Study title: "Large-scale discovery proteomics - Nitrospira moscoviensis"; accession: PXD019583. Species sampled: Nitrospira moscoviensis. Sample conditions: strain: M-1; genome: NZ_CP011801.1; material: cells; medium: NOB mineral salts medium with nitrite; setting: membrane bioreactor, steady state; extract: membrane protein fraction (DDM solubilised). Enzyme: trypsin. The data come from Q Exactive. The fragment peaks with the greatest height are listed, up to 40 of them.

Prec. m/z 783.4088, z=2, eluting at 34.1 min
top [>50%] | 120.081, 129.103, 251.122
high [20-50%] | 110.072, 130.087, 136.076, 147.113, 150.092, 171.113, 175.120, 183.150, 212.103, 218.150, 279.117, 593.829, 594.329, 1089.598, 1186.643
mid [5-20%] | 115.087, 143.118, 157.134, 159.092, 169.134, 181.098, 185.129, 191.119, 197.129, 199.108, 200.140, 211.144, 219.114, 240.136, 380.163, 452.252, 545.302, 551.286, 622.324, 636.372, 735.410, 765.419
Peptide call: MFTPPNLEAISFAK
Match confidence: very high, 99%
Backbone bonds with an ion: 8 of 13
Protein: Putative TonB-dependent siderophore receptor (NITMOv2_3447, A0A0K2GG49)
Position in protein: 552-565
Peak assignments: imm. F = 120.08, y1-H2O = 129.10, y1-NH3 = 130.09, y1 = 147.11, internal AI-CO = 157.13, internal TP-CO = 171.11, internal TP-H2O = 181.10, internal AI = 185.13, internal FA-CO = 191.12, internal TP = 199.11, y2-H2O = 200.14, internal PN = 212.10, y2 = 218.15, internal FA = 219.11, a2 = 251.12, b2 = 279.12, b3 = 380.16, y4 = 452.25, y10++ = 545.30, internal PPNLE = 551.29, y11++ = 593.83, y11++ isotope = 594.33, internal PPNLEA = 622.32, y6 = 636.37, y7 = 765.42, y10 = 1089.60, y11 = 1186.64